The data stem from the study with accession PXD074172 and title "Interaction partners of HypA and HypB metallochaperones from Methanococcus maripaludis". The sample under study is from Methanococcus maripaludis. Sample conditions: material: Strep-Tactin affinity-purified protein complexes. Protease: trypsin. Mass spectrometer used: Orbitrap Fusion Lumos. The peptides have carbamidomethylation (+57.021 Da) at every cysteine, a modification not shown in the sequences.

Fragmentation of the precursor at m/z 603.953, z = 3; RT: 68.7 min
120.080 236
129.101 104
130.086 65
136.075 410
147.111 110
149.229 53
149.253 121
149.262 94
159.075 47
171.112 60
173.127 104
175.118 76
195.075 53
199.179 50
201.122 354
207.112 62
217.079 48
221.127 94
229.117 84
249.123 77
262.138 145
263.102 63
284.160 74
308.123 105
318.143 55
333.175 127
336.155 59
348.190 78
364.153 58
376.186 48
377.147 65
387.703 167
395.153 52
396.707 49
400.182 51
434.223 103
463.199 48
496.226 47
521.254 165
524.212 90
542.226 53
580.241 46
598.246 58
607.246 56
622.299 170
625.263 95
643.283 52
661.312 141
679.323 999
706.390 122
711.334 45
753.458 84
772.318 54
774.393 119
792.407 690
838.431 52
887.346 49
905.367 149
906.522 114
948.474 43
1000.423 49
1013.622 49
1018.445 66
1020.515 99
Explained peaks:
y7: 679.323
y8: 792.407
Imm-Y: 136.075
int. DI-CO: 201.122
Imm-F: 120.080
y6: 622.299
y8-H2O²⁺: 387.703
y5: 521.254
b8: 905.367
y2: 262.138
y7-H2O: 661.312
y3: 333.175
y8-H2O: 774.393
y1: 147.111
b3: 308.123
y1-H2O: 129.101
y4: 434.223
y10: 1020.515
b6-H2O: 625.263
int. FT-CO: 221.127
b5-H2O: 524.212
int. DI: 229.117
int. FT: 249.123
b9: 1018.445
y1-NH3: 130.086
b4-H2O: 377.147
int. FD: 263.102
int. IG: 171.112
int. SFT: 336.155
int. SFT-H2O: 318.143
b7-H2O: 772.318
b5: 542.226
b4: 395.153
b8-H2O: 887.346
y8²⁺: 396.707
int. FDI: 376.186
int. GT: 159.075
Possible identities:
1. SGYSFTFDIIGTSTADK (confidence 0.99)
Formula: C81H120N18O29; Monoisotopic mass: 1808.8469 Da; From protein: Methanogen extracellular protein (TIGR04279 family) (HNP92_001025, A0A7J9S5Y7); Measured neutral mass: 1808.837 Da